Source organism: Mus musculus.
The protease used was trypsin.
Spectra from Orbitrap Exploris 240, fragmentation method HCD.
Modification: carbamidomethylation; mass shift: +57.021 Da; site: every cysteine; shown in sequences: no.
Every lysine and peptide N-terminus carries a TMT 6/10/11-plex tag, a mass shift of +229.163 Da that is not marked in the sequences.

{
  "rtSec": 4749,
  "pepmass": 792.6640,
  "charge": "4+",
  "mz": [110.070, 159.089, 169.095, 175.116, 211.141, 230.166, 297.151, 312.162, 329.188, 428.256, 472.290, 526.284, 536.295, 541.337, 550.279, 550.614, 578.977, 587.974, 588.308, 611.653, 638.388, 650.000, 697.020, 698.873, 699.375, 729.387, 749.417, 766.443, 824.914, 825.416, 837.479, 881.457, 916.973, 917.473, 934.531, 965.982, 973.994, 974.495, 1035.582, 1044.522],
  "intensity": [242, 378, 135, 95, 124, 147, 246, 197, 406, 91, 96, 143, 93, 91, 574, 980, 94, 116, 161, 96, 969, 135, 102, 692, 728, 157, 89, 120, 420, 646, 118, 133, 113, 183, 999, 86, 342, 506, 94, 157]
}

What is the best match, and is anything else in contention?
LEQEVSRPIDHDLANWTPAQPLVPGR
Assignment confidence: 99%

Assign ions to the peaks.
110.07 -> immonium H, 159.09 -> immonium W, 169.10 -> internal-PA, 175.12 -> y1, 211.14 -> internal-PI, 230.17 -> intact tag, 297.15 -> internal-PAQ, 312.16 -> y3-17, 329.19 -> y3, 428.26 -> y4, 472.29 -> b2, 536.30 -> b7(2+), 541.34 -> y5, 550.28 -> b12(3+), 550.61 -> b12(3+) 13C, 587.97 -> b13(3+), 588.31 -> b13(3+) 13C, 611.65 -> b14(3+), 638.39 -> y6, 698.87 -> b10(2+), 699.38 -> b10(2+) 13C, 729.39 -> b4, 749.42 -> y7-17, 766.44 -> y7, 824.91 -> b12(2+), 825.42 -> b12(2+) 13C, 837.48 -> y8, 881.46 -> b13(2+), 916.97 -> b14(2+), 917.47 -> b14(2+) 13C, 934.53 -> y9, 973.99 -> b15(2+), 974.50 -> b15(2+) 13C, 1035.58 -> y10

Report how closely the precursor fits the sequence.
The deviation from the calculated m/z of 792.6754 is -14.4 ppm.

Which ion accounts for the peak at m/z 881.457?
The peak at m/z 881.457 is assigned to b13(2+), which represents the first 13 residues (LEQEVSRPIDHDL), charge 2+.